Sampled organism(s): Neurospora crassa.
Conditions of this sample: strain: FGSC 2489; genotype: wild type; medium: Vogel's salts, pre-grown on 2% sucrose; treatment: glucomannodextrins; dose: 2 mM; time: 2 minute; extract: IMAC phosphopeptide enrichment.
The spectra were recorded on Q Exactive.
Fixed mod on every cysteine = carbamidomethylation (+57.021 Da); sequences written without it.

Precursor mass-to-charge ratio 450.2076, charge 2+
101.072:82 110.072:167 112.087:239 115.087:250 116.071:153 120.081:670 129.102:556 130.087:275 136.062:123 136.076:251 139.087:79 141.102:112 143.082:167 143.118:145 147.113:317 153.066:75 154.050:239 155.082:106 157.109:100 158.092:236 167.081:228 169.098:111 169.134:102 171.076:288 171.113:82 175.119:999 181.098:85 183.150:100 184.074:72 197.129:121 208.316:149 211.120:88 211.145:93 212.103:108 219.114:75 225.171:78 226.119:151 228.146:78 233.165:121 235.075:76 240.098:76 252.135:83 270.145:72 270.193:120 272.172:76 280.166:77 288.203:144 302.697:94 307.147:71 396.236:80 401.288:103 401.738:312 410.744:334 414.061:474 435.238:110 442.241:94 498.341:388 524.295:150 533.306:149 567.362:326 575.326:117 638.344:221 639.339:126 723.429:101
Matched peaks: 175.119: y1 | 288.203: y2 | 401.288: y3 | 498.341: y4 | 235.075: b2 | 157.109: y1-H2O | 158.092: y1-NH3 | 270.193: y2-H2O | 567.362: y5-H3PO4 | 171.076: b2-CH4SO | 112.087: immonium R-NH3
Putative IDs:
1. SM[Oxidation]S[Phospho]PLLR (98%)
Modified residues: oxidation on M2 and phosphorylation on S3
Molecular formula: C34H63N10O14PS
Error: +2.5 ppm
Measured neutral mass: 898.401 Da